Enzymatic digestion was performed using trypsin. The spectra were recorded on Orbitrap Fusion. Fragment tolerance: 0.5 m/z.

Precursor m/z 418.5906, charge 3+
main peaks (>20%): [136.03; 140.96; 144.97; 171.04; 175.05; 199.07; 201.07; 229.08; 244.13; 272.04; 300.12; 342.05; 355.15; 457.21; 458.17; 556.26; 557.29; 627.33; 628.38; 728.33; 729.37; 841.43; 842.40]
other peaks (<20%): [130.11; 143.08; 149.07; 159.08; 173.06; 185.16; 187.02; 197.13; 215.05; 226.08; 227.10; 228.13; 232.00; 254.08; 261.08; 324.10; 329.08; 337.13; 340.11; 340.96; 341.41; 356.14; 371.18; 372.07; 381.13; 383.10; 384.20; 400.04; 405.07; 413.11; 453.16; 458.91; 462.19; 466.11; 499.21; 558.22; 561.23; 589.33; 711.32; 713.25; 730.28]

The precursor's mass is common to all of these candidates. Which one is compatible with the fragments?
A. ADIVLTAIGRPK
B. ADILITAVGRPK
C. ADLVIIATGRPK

B
Matches (b and y ions) = 8 for A, 12 for B and 9 for C.

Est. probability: 0.99
Fragment matches: b2 187.02, y3++ 201.07, y2-H2O 226.08, y2-NH3 227.10, y4++ 229.08, y2 244.13, b3 300.12, b4 413.11, y4 457.21, y5 556.26, y5 isotope 557.29, y6 or b6 627.33, y7 728.33, y8 841.43